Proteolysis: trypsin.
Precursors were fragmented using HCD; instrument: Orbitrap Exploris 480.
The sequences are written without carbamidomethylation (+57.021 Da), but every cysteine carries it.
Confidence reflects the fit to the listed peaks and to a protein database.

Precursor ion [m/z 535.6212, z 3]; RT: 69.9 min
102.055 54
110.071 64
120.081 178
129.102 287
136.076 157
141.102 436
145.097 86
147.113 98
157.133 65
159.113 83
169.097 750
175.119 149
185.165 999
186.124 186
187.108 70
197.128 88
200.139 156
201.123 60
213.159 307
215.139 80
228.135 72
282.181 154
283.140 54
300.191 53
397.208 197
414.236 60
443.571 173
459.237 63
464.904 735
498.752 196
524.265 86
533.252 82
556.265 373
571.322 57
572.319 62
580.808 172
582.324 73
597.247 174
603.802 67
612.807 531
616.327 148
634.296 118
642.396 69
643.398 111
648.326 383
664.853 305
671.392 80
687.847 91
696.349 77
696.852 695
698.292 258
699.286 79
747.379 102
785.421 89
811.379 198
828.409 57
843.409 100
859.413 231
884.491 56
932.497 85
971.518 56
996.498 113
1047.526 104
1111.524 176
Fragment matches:
a(2)	185.165
int PA	169.097
y(13) 3+	464.904
y(13) 2+	696.852
y(11) 2+	612.807
int PA-CO	141.102
y(12) 2+	648.326
y(10) 2+	556.265
b(2)	213.159
y(13)-CH4SO 2+	664.853
y(6)	698.292
y(7)	811.379
int PALN(deam)	397.208
y(9) 2+	498.752
int GK	186.124
y(10)	1111.524
y(5)	597.247
y(11)-CH4SO 2+	580.808
int IPA	282.181
y(1)	175.119
y(12)-CH4SO 2+	616.327
y(6)-CH4SO	634.296
y(9)	996.498
y(10)-CH4SO	1047.526
y(7)-CH4SO	747.379
y(13)-H2O 2+	687.847
int LT-H2O	197.128
y(10)-CH4SO 2+	524.265
y(9)-CH4SO	932.497
y(5)-CH4SO	533.252
int LT	215.139
int PALN(deam)GK	582.324
y(11)-H2O 2+	603.802
int LN(deam)GK	414.236
Proposed peptides:
- VIPALN(deam)GKLTGM(ox)SMR 0.55
- VIPALN(deam)GKLTGMSM(ox)R 0.45
Localization is not certain.